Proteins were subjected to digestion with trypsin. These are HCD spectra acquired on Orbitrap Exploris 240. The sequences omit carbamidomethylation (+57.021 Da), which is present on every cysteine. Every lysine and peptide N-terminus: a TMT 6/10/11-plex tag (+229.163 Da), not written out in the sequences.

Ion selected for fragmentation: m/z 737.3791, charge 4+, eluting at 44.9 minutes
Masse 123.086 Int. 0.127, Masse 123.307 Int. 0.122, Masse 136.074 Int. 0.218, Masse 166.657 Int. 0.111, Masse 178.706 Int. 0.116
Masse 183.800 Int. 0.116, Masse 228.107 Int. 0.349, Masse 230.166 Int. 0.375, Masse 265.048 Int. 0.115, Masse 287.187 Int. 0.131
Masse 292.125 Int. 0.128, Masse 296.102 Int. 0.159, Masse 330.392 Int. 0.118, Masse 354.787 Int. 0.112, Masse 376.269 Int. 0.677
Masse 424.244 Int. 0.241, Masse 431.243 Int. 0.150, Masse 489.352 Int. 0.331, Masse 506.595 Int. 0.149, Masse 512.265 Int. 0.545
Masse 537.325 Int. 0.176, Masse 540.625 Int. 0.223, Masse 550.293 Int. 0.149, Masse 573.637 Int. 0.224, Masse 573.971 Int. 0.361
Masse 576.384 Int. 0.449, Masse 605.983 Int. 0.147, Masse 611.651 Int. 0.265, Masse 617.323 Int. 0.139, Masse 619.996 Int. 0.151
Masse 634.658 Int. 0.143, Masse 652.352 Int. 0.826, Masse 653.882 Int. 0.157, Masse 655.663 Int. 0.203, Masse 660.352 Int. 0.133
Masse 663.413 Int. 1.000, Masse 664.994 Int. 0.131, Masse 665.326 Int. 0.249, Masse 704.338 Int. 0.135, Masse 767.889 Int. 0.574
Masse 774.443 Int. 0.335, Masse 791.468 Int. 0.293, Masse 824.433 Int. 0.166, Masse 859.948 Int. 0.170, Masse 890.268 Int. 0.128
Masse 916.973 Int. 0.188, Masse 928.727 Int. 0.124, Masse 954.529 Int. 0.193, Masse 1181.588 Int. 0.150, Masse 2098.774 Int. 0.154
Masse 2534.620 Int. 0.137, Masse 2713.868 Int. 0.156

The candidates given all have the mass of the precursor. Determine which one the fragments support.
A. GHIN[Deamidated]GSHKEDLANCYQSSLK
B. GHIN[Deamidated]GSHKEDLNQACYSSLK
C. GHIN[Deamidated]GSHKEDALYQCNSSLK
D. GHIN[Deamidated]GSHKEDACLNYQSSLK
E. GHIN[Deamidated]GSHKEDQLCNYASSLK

A: GHIN[Deamidated]GSHKEDLANCYQSSLK. Compare the matched b and y ions: 17 for A, 10 for B, 11 for C, 12 for D and 9 for E.

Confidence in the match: secure, 98%
Fragment matches: 663.413 [y4] | 652.352 [b4] | 376.269 [y1] | 767.889 [b10++] | 512.265 [b10+++] | 576.384 [y3] | 230.166 [tag ion] | 573.971 [b12+++ M+1] | 774.443 [y5-NH3] | 489.352 [y2] | 791.468 [y5] | 611.651 [b13+++] | 665.326 [b14+++ M+1] | 424.244 [b2] | 573.637 [b12+++] | 136.074 [imm. Y] | 954.529 [y6] | 916.973 [b13++] | 537.325 [b3] | 859.948 [b12++] | 824.433 [b11++] | 664.994 [b14+++] | 287.187 [b1] | 292.125 [int YQ]